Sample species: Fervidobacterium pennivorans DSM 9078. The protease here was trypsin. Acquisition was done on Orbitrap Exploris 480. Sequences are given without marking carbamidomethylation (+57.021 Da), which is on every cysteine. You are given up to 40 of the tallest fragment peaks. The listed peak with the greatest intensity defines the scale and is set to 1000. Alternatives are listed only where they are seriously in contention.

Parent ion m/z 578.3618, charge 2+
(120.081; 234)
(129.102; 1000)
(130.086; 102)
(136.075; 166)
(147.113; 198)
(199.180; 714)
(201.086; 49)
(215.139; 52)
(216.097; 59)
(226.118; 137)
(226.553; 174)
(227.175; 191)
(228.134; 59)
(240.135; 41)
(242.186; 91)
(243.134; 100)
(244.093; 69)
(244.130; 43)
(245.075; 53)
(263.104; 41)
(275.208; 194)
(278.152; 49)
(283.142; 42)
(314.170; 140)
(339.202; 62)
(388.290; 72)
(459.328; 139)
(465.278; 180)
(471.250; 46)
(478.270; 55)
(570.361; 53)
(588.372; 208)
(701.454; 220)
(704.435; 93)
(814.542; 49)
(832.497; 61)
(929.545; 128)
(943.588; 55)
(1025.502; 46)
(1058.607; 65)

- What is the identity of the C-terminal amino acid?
  Lysine, K.

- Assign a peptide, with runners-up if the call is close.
  LLPQLLSIMK
Certainty: very high

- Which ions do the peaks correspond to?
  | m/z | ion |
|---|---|
| 147.11 | y1 |
| 278.15 | y2 |
| 478.27 | y4 |
| 704.44 | y6 |
| 832.50 | y7 |
| 929.55 | y8 |
| 465.28 | y8²⁺ |
| 227.18 | b2 |
| 129.10 | y1-H2O |
| 130.09 | y1-NH3 |
| 199.18 | a2 |
| 339.20 | internal LPQ |